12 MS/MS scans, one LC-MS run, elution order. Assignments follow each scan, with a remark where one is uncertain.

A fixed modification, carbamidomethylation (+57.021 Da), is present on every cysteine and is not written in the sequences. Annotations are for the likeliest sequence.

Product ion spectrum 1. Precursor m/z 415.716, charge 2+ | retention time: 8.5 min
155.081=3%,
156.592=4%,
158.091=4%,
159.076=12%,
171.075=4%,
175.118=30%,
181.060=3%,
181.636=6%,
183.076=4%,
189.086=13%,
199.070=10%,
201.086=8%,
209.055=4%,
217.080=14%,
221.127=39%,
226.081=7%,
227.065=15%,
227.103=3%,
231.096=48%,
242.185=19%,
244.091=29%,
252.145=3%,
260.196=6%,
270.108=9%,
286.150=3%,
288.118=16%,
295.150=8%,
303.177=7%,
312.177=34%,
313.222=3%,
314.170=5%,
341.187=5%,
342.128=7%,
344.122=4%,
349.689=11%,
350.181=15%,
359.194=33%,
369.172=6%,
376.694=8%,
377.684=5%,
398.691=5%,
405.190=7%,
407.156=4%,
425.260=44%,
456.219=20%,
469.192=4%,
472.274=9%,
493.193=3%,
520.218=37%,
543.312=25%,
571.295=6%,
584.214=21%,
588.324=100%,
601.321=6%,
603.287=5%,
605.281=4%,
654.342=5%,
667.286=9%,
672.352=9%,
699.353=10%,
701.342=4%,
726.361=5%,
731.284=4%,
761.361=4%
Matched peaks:
231.096 → y2
359.194 → y3
543.312 → y5
288.118 → b3
159.076 → b2
672.352 → y6
270.108 → b3-H2O
472.274 → y4
314.170 → EAL internal
654.342 → y6-H2O
313.222 → ALK internal
ID: ASEALKPD (prob. 0.99)

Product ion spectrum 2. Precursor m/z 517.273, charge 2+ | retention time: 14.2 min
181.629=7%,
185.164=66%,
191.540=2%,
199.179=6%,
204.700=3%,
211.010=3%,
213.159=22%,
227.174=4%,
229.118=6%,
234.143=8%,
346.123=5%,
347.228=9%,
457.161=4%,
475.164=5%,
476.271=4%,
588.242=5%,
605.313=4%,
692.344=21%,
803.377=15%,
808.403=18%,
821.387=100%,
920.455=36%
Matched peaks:
821.387 → y7
185.164 → a2
920.455 → y8
213.159 → b2
692.344 → y6
803.377 → y7-H2O
347.228 → y3
234.143 → y2
229.118 → VE internal
346.123 → ESE internal
475.164 → ESEE internal
605.313 → y5
476.271 → y4
ID: IVESEELSK (prob. 0.99)

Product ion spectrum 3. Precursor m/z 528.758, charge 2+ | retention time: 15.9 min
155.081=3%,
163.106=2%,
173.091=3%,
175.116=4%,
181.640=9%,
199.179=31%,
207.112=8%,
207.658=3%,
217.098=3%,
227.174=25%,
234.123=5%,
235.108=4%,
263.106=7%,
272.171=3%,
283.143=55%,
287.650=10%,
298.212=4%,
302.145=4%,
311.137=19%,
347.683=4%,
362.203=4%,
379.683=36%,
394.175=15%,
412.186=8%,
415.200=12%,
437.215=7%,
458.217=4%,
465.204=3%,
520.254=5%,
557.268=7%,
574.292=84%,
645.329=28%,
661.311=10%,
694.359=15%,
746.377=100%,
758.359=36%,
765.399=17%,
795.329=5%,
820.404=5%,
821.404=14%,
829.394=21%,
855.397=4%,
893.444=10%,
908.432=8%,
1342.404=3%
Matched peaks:
746.377 → y7
574.292 → y5
283.143 → a2
645.329 → y6
311.137 → b2
394.175 → b3-H2O
893.444 → y8
287.650 → y5^2+
412.186 → b3
557.268 → y5-NH3
175.116 → y1
173.091 → TA internal
155.081 → TA-H2O internal
ID: YFTAPSSQR (prob. 0.99)

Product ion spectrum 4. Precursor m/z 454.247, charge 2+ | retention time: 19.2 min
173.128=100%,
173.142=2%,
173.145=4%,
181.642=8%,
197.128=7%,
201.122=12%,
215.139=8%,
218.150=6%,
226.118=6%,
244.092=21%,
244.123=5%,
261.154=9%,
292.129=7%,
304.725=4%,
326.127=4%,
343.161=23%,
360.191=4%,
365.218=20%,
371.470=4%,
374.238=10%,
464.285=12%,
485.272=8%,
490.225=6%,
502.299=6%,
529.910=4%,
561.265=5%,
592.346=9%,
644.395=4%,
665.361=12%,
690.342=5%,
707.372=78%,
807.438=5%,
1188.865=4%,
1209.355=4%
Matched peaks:
173.128 → a2
707.372 → y6
343.161 → VDQ internal
244.092 → DQ internal
365.218 → y3
464.285 → y4
201.122 → b2
592.346 → y5
490.225 → DQVF internal
218.150 → y2
690.342 → b6
ID: TVDQVFAK (prob. 0.99)

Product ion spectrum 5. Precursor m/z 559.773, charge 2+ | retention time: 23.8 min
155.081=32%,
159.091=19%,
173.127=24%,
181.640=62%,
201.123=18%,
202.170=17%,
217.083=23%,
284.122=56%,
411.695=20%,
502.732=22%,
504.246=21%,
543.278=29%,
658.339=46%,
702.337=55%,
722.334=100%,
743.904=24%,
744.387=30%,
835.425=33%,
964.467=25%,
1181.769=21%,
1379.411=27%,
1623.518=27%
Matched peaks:
722.334 → y6
284.122 → b3
658.339 → y6-CH4SO
835.425 → y7
155.081 → b2
964.467 → y8
ID: GPELGELM[+15.9949]EK (prob. 0.75); else none of these (prob. 0.25)

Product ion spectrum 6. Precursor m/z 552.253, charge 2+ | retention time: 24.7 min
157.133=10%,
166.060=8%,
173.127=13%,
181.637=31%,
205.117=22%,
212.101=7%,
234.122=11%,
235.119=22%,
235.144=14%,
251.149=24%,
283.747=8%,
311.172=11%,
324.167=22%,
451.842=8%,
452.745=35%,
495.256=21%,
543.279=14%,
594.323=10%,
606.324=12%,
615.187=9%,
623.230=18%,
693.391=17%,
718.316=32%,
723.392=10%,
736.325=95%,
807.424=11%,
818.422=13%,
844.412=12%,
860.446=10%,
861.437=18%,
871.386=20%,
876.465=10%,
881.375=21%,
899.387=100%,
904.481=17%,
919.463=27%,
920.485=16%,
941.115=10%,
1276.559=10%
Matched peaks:
899.387 → b8
736.325 → b7
718.316 → b7-H2O
235.119 → b2
205.117 → y2
881.375 → b8-H2O
623.230 → b6
ID: HPDADSLYVS (prob. 0.70); else none of these (prob. 0.30)

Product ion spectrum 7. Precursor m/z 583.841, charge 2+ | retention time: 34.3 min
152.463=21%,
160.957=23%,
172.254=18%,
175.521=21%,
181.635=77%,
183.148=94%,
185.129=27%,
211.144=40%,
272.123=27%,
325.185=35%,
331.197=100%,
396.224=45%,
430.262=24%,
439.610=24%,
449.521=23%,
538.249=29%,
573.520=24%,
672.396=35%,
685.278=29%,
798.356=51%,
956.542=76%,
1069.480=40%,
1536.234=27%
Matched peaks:
331.197 → y3
183.148 → a2
956.542 → y9
396.224 → b4
211.144 → b2
325.185 → b3
672.396 → y6
430.262 → y4
ID: PINAVIEVPSK (prob. 0.99)

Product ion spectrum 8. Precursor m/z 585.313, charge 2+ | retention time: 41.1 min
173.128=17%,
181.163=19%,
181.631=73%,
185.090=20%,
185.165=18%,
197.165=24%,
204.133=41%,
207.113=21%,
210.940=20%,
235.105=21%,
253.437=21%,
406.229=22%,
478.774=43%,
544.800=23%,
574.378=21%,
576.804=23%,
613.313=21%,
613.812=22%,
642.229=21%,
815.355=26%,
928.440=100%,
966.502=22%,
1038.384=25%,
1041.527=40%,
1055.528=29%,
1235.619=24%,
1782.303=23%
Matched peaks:
928.440 → y8
204.133 → y2
1041.527 → y9
815.355 → y7
576.804 → precursor-NH3^2+
966.502 → b8
ID: KLLSDFFDGK (prob. 0.90)

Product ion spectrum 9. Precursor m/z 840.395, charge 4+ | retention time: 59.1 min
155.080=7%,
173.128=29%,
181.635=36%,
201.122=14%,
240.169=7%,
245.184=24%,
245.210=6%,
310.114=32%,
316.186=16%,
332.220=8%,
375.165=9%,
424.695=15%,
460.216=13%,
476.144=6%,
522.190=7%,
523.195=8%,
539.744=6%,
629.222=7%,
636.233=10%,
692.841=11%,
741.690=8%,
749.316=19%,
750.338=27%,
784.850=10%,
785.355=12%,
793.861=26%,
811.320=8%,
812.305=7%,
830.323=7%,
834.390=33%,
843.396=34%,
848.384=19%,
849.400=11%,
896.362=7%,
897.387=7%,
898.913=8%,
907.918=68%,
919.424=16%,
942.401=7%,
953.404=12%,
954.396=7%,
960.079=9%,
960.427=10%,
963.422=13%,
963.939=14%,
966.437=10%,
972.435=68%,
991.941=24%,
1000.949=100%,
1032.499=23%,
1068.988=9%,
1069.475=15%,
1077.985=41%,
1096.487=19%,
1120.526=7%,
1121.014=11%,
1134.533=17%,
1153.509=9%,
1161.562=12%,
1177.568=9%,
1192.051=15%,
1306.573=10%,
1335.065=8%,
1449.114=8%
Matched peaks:
1000.949 → b20^2+
972.435 → b19^2+
907.918 → b18^2+
1077.985 → b22^2+
843.396 → b17^2+
834.390 → b17-H2O^2+
310.114 → b3
173.128 → IS-CO internal
750.338 → b15^2+
793.861 → b16^2+
991.941 → b20-H2O^2+
245.184 → y2
1032.499 → b10
749.316 → b7
848.384 → b8
1134.533 → b23^2+
919.424 → b9
1069.475 → b22-NH3^2+
424.695 → b8^2+
201.122 → IS internal
963.939 → b19-NH3^2+
460.216 → b9^2+
963.422 → b19-H2O^2+
785.355 → b16-NH3^2+
692.841 → b14^2+
784.850 → b16-H2O^2+
636.233 → b6
1306.573 → b26^2+
1068.988 → b22-H2O^2+
375.165 → b7^2+
1449.114 → b30-NH3^2+
1335.065 → b27^2+
898.913 → b18-H2O^2+
332.220 → y3
155.080 → GP internal
522.190 → b5
ID: HGDPDNIVALGAHSDSVEEGPGINDDGSGTISLL (prob. 0.99)

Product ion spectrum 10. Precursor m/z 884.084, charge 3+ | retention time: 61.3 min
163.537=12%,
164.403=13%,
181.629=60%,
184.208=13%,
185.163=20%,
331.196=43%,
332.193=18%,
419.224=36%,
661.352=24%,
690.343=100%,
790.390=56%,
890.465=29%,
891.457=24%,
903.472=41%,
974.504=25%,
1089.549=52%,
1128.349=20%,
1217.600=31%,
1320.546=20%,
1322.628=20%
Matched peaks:
790.390 → y7
1089.549 → y10
903.472 → y8
419.224 → y4
1217.600 → y11
974.504 → y9
661.352 → y6
185.163 → a2
1320.546 → b12
332.193 → y3
ID: VLELDEM[+15.9949]SNGSEIQDALEEISGQK (prob. 0.90)

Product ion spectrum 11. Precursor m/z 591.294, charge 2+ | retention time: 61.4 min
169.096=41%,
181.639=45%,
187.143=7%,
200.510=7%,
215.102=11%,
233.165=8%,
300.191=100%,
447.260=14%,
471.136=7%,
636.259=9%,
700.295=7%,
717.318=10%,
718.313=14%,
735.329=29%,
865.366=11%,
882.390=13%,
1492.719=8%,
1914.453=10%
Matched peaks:
300.191 → y3
169.096 → PA internal
735.329 → b7
447.260 → y4
882.390 → b8
865.366 → b8-NH3
215.102 → b2
717.318 → b7-H2O
ID: VDSFTNAFPAI (prob. 0.85); else none of these (prob. 0.15)

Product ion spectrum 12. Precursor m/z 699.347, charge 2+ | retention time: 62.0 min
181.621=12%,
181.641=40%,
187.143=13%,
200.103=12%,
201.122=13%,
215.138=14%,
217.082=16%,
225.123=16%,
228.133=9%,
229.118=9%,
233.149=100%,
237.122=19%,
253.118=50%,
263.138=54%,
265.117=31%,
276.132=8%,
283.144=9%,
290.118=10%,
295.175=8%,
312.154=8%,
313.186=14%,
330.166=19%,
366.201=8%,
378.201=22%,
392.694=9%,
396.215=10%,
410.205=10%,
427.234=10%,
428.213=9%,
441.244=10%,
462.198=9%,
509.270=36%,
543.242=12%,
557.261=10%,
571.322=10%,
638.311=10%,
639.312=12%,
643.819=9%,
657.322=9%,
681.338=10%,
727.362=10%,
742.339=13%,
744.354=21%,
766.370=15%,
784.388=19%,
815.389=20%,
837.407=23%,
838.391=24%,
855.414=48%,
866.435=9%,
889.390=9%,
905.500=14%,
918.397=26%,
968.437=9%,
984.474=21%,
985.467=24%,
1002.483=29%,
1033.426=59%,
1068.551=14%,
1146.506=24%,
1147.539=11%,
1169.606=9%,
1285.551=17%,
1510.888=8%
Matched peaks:
233.149 → y2
855.414 → b8
509.270 → b5-NH3
1002.483 → b9
985.467 → b9-NH3
838.391 → b8-NH3
837.407 → b8-H2O
378.201 → y3-H2O
984.474 → b9-H2O
784.388 → b7
766.370 → b7-H2O
313.186 → b3
215.138 → y2-H2O
200.103 → b2
1147.539 → b10-H2O
410.205 → b4-NH3
427.234 → b4
396.215 → y3
638.311 → b6-NH3
295.175 → b3-H2O
ID: QAINVEEAFYTL (prob. 0.99)

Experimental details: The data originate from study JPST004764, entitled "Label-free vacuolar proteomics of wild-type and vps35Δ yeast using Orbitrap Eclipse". organism=Saccharomyces cerevisiae. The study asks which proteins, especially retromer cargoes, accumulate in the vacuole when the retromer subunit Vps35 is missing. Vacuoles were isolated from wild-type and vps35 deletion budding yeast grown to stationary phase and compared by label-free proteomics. Sample conditions: strain: BY4741; material: isolated vacuoles; genotype: wild type; time: stationary phase. Protease used: trypsin. Acquired on Orbitrap Eclipse with HCD.